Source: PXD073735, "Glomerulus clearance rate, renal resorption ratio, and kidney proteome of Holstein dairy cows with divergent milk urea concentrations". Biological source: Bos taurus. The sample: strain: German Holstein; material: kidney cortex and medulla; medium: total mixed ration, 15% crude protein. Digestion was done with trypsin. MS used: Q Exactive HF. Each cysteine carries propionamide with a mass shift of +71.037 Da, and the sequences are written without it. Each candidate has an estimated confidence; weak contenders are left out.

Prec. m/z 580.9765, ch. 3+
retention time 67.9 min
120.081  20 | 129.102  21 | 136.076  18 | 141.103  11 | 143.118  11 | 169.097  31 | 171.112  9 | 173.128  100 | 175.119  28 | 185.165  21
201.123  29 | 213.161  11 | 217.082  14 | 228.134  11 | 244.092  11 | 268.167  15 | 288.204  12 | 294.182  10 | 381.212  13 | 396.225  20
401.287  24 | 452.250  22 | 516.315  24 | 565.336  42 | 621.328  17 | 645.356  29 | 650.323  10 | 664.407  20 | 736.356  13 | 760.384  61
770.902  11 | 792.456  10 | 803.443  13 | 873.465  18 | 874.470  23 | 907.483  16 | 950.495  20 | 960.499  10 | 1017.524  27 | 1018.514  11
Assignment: SLPAVQQGSLDEDLIR
Conf.: confident
Modifications: none | Formula: C74H125N21O27 | Theoretical neutral mass: 1739.9054 Da | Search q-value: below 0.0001 | From protein: Ubiquitin-like modifier-activating enzyme 1 (UBA1, A3KMV5) | Observed mass: 1739.908 Da | Order not fixed by the main ion series: S1-L2, P3-Q7
Assignments:
* 141.10 = PA-CO internal
* 143.12 = AV-CO internal
* 169.10 = PA internal
* 171.11 = AV internal
* 173.13 = a(2)
* 175.12 = y(1)
* 201.12 = b(2)
* 228.13 = VQ internal
* 268.17 = PAV internal
* 288.20 = y(2)
* 396.23 = PAVQ internal
* 401.29 = y(3)
* 516.32 = y(4)
* 645.36 = y(5)
* 760.38 = y(6)
* 770.90 = y(14)^2
* 873.47 = y(7)
* 960.50 = y(8)
* 1017.52 = y(9)
Likely also present: ETTDTDTADQVIASFK, 3+, precursor 581.28. Ions: y(2) 294.18, y(3) 381.21, y(4) 452.25, y(5) 565.34, y(6) 664.41, y(7) 792.46, y(8) 907.48